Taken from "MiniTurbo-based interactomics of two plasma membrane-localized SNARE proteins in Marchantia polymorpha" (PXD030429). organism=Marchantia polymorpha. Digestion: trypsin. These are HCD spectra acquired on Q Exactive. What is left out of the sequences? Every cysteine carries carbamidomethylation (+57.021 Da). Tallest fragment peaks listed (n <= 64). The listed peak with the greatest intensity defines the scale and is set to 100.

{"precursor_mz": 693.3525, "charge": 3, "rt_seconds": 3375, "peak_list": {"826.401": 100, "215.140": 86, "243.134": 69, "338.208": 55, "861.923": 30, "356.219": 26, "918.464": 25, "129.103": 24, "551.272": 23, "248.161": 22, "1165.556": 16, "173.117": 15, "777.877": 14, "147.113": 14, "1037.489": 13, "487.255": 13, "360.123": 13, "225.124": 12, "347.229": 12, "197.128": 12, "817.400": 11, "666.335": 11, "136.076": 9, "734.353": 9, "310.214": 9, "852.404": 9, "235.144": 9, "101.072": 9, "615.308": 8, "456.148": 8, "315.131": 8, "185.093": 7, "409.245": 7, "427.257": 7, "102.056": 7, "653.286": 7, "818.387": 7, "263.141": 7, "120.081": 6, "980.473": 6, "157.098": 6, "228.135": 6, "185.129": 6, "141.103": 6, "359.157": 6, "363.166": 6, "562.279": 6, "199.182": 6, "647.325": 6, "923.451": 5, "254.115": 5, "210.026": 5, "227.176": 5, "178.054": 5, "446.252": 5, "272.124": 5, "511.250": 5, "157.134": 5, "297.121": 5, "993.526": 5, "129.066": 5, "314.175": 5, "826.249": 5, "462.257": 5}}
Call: EILAPSSSKGAGGAGEGFDVTK
Certainty: near certain
Mods: none
Formula: C89H144N24O33
Monoisotopic mass: 2077.0328 Da
Bond coverage: 15 of 21
Residues whose order the peaks leave open: E1-I2, G10-A11, G15-F18
Peak identities: {"GA-CO internal": 101.072, "a1+": 102.056, "immonium F": 120.081, "GA internal": 129.066, "y1-H2O+": 129.103, "y1+": 147.113, "PS-CO internal": 157.098, "LA-CO internal": 157.134, "PS internal": 185.093, "LA internal": 185.129, "IL-CO internal": 199.182, "a2+": 215.140, "b2-H2O+": 225.124, "IL internal": 227.176, "b2+": 243.134, "y2+": 248.161, "PSS-H2O internal": 254.115, "PSS internal": 272.124, "GAGE internal": 315.131, "b3-H2O+": 338.208, "y3+": 347.229, "b3+": 356.219, "PSSS internal": 359.157, "b4-H2O+": 409.245, "b4+": 427.257, "y4+": 462.257, "PSSSK internal": 487.255, "y14++": 647.325, "y16++": 734.353, "y17++": 777.877, "y18-H2O++": 817.400, "y18++": 826.401, "y8+": 852.404, "y19++": 861.923, "y20++": 918.464, "y9+": 923.451, "y10+": 980.473, "y11+": 1037.489, "y13+": 1165.556}